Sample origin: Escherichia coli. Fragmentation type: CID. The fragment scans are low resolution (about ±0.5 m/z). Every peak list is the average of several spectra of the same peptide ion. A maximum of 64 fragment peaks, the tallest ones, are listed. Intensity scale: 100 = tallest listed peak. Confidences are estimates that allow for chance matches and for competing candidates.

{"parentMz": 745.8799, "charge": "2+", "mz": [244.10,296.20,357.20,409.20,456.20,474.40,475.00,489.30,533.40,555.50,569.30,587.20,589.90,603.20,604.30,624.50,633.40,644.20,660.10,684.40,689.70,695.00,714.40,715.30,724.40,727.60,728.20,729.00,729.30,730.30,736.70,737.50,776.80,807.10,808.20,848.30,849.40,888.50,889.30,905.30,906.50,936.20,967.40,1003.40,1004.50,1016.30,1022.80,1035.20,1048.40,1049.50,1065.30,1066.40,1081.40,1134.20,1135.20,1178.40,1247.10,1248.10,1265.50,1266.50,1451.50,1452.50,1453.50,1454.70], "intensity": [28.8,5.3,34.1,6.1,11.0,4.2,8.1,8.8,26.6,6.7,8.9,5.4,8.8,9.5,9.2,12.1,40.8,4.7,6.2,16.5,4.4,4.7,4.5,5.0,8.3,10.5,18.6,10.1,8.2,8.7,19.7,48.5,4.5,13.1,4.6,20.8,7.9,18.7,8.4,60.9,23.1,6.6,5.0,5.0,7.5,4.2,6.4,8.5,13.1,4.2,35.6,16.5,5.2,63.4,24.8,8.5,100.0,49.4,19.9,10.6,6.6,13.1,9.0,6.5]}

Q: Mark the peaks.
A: 244.10 (y2); 357.20 (y3); 456.20 (y4); 475.00 (b4); 555.50 (y5); 603.20 (b5); 660.10 (b6); 684.40 (y6); 736.70 (prec-H2O(2+)); 807.10 (b7); 808.20 (b7 iso1); 888.50 (y8); 936.20 (b8); 1016.30 (y9); 1035.20 (b9); 1134.20 (b10); 1135.20 (b10 iso1)

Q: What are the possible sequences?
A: Q[Gln->pyro-Glu]YEAQGFEVVIPK (prob. 99%)